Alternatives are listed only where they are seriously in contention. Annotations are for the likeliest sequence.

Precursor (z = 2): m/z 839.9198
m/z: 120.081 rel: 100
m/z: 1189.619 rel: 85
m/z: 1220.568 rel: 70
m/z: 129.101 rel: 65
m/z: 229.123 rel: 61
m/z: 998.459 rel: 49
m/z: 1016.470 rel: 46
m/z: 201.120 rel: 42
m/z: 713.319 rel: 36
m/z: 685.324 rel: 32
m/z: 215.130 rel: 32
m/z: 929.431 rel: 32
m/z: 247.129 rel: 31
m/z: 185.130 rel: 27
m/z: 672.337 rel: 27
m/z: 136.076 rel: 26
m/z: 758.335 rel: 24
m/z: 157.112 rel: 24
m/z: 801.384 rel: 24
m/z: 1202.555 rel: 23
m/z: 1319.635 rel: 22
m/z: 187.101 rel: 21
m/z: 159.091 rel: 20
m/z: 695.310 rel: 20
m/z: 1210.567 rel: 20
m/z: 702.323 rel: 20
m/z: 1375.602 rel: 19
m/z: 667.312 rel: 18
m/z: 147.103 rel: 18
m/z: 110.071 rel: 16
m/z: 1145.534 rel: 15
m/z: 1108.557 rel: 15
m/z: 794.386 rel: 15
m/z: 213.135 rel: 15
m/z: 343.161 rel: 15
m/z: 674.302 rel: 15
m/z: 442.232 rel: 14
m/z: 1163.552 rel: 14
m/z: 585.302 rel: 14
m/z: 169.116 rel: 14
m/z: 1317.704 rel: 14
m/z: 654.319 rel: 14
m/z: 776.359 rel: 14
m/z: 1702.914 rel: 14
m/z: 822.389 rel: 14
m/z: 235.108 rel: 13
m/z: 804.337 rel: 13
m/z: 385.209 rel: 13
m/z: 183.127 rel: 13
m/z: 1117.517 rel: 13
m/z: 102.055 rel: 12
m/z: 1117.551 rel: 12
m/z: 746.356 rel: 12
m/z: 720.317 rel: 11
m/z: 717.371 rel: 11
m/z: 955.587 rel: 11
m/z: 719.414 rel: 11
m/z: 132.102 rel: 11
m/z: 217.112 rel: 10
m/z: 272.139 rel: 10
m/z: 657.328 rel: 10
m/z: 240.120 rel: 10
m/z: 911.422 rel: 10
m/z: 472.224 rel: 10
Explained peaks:
- 132.102: y1 +I
- 247.129: y2 +D
- 672.337: b7
- 801.384: b8 +E
- 929.431: b9 +Q
- 1016.470: b10 +S
- 1163.552: b11 +F
- 1220.568: b12 +G
- 1319.635: b13 +V
- 229.123: y2-H2O
- 654.319: b7-H2O
- 911.422: b9-H2O
- 998.459: b10-H2O
- 1145.534: b11-H2O
- 1202.555: b12-H2O
- 385.209: internal GVLD
- 585.302: internal PGPYGI
- 102.055: E immonium
- 120.081: F immonium
- 136.076: Y immonium
Best match: SPGPYGIEQSFGVLDI
Confidence: very strong
Other candidates: n/a
PTMs: none
Elemental formula: C77H115N17O25
Calculated mass: 1677.8250 Da
Precursor error: +0.0 ppm
Bonds covered: 9 of 15
Cleavage: one end was not made by the enzyme
Order not fixed by the main ion series: S1-I7

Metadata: Proteolytic enzyme: trypsin.